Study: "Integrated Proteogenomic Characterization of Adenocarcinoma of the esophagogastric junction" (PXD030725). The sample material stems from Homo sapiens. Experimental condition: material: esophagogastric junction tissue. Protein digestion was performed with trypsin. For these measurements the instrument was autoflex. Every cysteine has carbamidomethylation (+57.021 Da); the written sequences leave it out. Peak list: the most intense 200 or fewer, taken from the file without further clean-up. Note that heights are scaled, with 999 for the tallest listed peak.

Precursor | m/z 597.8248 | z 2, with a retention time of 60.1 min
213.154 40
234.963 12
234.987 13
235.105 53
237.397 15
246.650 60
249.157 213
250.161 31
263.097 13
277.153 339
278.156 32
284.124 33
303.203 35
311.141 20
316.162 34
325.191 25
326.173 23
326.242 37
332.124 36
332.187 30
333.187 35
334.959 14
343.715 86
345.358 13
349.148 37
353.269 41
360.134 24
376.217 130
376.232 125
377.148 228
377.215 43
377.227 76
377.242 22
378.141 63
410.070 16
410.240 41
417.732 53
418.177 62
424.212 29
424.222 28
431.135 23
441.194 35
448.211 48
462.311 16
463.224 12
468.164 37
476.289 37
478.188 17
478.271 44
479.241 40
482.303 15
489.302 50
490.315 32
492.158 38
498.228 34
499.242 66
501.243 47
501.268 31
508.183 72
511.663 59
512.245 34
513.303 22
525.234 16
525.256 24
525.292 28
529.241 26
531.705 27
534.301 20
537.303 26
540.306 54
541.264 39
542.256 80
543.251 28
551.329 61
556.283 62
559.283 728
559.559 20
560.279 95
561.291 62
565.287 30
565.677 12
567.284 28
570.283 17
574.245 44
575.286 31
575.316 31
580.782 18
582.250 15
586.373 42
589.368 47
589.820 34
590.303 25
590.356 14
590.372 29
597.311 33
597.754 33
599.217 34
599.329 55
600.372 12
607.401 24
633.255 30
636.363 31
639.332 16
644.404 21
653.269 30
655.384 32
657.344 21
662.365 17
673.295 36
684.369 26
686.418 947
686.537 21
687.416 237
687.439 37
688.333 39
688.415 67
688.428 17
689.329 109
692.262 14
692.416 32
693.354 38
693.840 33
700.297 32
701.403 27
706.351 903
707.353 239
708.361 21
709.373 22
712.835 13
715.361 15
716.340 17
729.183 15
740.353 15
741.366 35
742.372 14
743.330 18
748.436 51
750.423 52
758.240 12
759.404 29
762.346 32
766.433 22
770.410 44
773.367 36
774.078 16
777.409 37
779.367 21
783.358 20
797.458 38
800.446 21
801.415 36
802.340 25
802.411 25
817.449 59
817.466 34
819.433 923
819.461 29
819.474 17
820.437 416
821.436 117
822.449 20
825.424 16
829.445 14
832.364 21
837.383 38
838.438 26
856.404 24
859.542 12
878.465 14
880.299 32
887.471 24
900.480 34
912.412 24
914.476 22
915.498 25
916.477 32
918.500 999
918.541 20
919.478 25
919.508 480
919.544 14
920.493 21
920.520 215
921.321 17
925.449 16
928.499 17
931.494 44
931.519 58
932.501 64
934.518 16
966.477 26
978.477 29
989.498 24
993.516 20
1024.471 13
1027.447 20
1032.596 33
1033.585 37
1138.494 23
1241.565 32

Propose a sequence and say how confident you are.
YLVIFPEGTR
Assignment confidence: confident

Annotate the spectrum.
ion	m/z
a2	249.157
a2+i	250.161
b2	277.153
b2+i	278.156
internal PEG	284.124
y3-17	316.162
internal LVI	326.242
y3	333.187
b3	376.217
b4	489.302
y5-18	541.264
y5-17	542.256
y5	559.283
b5	636.363
y6-18	688.333
y6-17	689.329
y6	706.351
y6+i	707.353
y6+2i	708.361
y7-18	801.415
y7-18+i	802.411
y7	819.433
y7+i	820.437
y7+2i	821.436
y8-18	900.480
y8	918.500
b8	919.478
y8+i	919.508

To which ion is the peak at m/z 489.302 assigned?
At m/z 489.302 the ion is b4, which denotes the first 4 residues (YLVI), charge 1+.

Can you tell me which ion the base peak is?
m/z 918.500 represents y8, namely the last 8 residues (VIFPEGTR), charge 1+.

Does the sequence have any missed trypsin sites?
No missed sites.